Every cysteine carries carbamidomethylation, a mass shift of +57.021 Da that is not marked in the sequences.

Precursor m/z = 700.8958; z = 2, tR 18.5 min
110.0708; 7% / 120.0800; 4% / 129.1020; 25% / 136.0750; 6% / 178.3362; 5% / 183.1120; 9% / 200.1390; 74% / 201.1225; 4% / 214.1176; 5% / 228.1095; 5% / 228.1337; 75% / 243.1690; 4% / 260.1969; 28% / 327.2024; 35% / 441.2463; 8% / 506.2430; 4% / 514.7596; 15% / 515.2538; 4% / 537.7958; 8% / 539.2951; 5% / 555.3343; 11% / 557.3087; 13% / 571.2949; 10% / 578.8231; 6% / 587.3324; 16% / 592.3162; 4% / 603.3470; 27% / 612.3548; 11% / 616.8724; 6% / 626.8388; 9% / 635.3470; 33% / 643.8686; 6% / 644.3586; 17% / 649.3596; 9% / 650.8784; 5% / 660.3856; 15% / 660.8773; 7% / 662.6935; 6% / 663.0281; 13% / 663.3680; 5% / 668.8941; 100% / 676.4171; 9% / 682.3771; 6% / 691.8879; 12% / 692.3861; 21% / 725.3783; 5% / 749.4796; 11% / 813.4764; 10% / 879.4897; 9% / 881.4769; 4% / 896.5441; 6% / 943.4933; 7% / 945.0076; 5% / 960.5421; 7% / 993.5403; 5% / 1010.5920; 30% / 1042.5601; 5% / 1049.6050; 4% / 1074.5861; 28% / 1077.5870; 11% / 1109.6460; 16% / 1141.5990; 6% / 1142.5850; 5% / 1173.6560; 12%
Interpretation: NLVNFHRM[Oxidation]IKL
Reliability: 0.99
Modified residues: oxidation on M8 | Error: +0.9 ppm | Backbone bonds with an ion: 10 of 10 | From protein: Phospholipase A2, membrane associated (PLA2G2A, P14555) | Position in protein: 21-31 | Species: Homo sapiens | Neutral mass: 1399.777 Da | Termini: one end was not made by the enzyme
Explained peaks: 110.0708: immonium H, 120.0800: immonium F, 200.1390: a2, 214.1176: internal VN, 228.1337: b2, 243.1690: y2-NH3, 260.1969: y2, 327.2024: b3, 441.2463: b4, 506.2430: b8-NH3++, 514.7596: b8++, 537.7958: y8++, 555.3343: y9-CH4SO++, 571.2949: b9++, 578.8231: y9-NH3++, 587.3324: y9++, 626.8388: b10-NH3++, 635.3470: b10++, 643.8686: y10++, 668.8941: parent-CH4SO++, 676.4171: y5, 691.8879: parent-H2O++, 692.3861: parent-NH3++, 725.3783: b6, 749.4796: y6-CH4SO, 813.4764: y6, 881.4769: b7, 896.5441: y7-CH4SO, 960.5421: y7, 1010.5920: y8-CH4SO, 1074.5861: y8, 1141.5990: b9, 1173.6560: y9

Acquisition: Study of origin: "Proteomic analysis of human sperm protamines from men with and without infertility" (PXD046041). The analysed material came from Homo sapiens. Protease: chymotrypsin. Spectra were acquired on Orbitrap Fusion Lumos.